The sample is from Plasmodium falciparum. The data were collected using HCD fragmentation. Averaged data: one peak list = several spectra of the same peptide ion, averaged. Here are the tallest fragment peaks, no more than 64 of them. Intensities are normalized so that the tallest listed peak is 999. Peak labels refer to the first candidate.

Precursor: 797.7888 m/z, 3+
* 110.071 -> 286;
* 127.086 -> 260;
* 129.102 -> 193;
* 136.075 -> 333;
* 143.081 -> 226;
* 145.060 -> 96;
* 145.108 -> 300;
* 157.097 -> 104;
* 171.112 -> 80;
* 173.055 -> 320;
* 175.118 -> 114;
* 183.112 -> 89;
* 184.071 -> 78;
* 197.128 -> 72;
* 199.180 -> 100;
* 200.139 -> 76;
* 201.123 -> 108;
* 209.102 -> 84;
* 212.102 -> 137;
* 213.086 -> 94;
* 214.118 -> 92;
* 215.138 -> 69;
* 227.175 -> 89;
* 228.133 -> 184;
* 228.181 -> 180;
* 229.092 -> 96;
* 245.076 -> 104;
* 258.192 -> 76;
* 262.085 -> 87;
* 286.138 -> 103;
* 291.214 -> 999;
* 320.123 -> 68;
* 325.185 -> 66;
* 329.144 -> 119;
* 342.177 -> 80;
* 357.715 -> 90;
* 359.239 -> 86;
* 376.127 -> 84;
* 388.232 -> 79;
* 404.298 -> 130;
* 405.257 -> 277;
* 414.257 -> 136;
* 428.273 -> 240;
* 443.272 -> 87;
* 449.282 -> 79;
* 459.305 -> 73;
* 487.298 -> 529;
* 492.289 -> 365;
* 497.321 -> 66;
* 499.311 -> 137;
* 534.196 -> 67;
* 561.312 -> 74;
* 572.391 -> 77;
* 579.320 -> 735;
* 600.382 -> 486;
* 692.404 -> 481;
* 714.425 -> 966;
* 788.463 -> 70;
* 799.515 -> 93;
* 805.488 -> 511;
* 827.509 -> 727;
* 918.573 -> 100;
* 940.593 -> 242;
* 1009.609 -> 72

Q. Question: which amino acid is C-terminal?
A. It is lysine (K).

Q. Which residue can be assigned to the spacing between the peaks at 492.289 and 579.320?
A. The spacing of 87.031 matches serine (S), whose residue mass is 87.032.

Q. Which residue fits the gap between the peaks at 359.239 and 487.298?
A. The spacing comes out at 128.059. That corresponds to glutamine (Q), residue mass 128.059.

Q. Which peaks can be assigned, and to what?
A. y1 291.214 | b5 714.425 | y4 579.320 | b6 827.509 | b3 487.298 | y6 805.488 | b4 600.382 | y5 692.404 | y3 492.289 | tag ion 145.108 | y2 405.257 | b7 940.593 | int IN 228.133 | int IS 201.123 | int LI-28 199.180 | y7 918.573 | int NN 229.092 | a6 799.515 | int LI 227.175 | int IS-18 183.112 | int M(+15.99)N 262.085 | b2 359.239 | int M(+15.99)NN 376.127 | int NNI 342.177 | y2-17 388.232 | a4 572.391 | b1 258.192 | int IN-28 200.139 | y4-18 561.312 | a3 459.305 | b8-18 1009.609 | y6-17 788.463

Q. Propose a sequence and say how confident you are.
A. (+144.10)-LTQINLISAM(+15.99)NNILLSSNK(+144.10)
Confidence: firm, 99%